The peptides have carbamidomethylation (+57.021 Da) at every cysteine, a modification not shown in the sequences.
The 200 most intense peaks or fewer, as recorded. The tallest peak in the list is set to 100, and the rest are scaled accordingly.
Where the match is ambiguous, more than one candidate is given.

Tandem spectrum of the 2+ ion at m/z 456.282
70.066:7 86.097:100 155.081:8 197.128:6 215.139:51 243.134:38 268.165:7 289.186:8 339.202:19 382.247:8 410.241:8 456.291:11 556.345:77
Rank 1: ELIPGLAAK
Estimated confidence: 90%
Competing matches: n/a
Modifications: none; Molecular formula: C42H74N10O12; Theoretical neutral mass: 910.5488 Da; Matched intensity: 93%; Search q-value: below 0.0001; Order not shown by the fragments: E1-L2, P4-L6, A7-K9
Fragment matches: 70.066: P immonium | 86.097: L/I immonium | 155.081: int. PG | 215.139: a2 | 243.134: b2 | 268.165: int. IPG | 289.186: y3 | 339.202: int. PGLA | 410.241: int. PGLAA | 556.345: y6

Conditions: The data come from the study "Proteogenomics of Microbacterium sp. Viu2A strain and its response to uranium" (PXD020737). Sample from Microbacterium sp. Recorded for this sample: strain: Viu2A. Protein cleavage by trypsin. Measured on Q Exactive HF.